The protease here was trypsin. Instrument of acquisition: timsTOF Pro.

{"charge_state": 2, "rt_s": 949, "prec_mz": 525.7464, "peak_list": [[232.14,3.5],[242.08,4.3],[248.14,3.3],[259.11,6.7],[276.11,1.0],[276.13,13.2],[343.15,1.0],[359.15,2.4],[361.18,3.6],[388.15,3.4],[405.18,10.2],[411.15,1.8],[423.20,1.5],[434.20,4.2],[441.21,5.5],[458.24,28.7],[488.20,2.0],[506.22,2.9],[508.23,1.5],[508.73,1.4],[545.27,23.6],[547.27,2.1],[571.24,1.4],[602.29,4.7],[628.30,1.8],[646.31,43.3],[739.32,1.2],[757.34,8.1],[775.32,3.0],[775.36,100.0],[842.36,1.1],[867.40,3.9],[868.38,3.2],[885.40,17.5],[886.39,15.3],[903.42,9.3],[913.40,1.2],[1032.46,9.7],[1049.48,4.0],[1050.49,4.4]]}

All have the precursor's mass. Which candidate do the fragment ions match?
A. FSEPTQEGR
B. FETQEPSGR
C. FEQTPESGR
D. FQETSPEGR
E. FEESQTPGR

Answer: D (FQETSPEGR).

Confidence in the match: 99%
Ion assignments: 775.36 y7+; 646.31 y6+; 458.24 y4+; 545.27 y5+; 885.40 y8-H2O+; 886.39 y8-NH3+; 276.13 b2+; 405.18 b3+; 903.42 y8+; 757.34 y7-H2O+; 259.11 b2-NH3+; 441.21 y4-NH3+; 361.18 y3+; 232.14 y2+; 388.15 b3-NH3+; 248.14 a2+; 506.22 b4+; 359.15 internal QET; 628.30 y6-H2O+